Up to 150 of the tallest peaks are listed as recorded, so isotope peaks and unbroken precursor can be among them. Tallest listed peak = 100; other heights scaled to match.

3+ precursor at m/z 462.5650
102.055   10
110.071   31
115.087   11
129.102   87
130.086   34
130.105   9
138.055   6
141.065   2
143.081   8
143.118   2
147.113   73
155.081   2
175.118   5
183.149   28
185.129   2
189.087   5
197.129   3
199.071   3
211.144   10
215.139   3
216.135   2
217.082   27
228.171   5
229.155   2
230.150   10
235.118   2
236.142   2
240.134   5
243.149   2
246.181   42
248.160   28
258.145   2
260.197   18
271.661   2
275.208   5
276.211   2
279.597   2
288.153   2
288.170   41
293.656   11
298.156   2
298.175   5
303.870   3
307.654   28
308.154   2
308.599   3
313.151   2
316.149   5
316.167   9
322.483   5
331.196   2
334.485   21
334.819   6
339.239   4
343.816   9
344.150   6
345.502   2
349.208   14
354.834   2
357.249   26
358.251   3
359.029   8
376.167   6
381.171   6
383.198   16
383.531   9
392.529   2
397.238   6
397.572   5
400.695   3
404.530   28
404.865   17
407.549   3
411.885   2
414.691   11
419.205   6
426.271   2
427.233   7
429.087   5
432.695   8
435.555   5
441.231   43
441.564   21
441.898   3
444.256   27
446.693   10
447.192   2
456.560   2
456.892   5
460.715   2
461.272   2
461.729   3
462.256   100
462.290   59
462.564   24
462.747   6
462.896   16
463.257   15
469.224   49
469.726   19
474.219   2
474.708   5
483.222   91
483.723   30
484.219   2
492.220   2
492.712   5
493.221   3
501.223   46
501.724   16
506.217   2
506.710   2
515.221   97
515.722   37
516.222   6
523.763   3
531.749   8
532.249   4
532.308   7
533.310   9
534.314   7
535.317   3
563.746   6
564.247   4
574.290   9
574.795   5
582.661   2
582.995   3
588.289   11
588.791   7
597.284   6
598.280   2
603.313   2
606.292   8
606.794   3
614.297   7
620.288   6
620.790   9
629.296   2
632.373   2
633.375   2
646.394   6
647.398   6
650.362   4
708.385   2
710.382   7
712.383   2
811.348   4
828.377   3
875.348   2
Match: RRGEDM[Oxidation]MHPLK, 90%; RRGEDMM[Oxidation]HPLK, 5%
Localization is not certain.
Share of listed intensity explained: 36%
Residues whose order the peaks leave open: R1-D5
Fragment matches, assuming the first:
515.221	b8++
129.102	y1-H2O
147.113	y1
441.231	p-CH4SO+++
515.722	b8++ 13C
130.086	y1-NH3
110.071	Imm-H
307.654	b5++
357.249	y3
462.564	p+++
441.564	p-CH4SO+++ 13C
260.197	y2
462.896	p+++ 13C
102.055	Imm-E
446.693	b7++
130.105	y1-H2O 13C
620.790	b10++ 13C
606.292	y10-H2O++
614.297	b5
381.171	b6++
620.288	b10++
563.746	b9++
516.222	b8++ 13C2
456.892	p-NH3+++
339.239	y3-H2O
564.247	b9++ 13C
441.898	p-CH4SO+++ 13C2
606.794	y10-H2O++ 13C
358.251	y3 13C
828.377	b7-CH4SO
506.710	b8-NH3++
308.154	b5++ 13C
506.217	b8-H2O++
447.192	b7++ 13C
875.348	b7-NH3
456.560	p-H2O+++
708.385	y6-CH4SO

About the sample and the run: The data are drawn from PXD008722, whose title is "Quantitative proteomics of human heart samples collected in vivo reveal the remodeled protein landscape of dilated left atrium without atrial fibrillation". Origin (species): Homo sapiens. Recorded for this sample: material: right atrium biopsy; clinical group: mitral valve regurgitation; fraction: 7. Protease used: trypsin. Mass spectrometer Q Exactive, fragmentation HCD.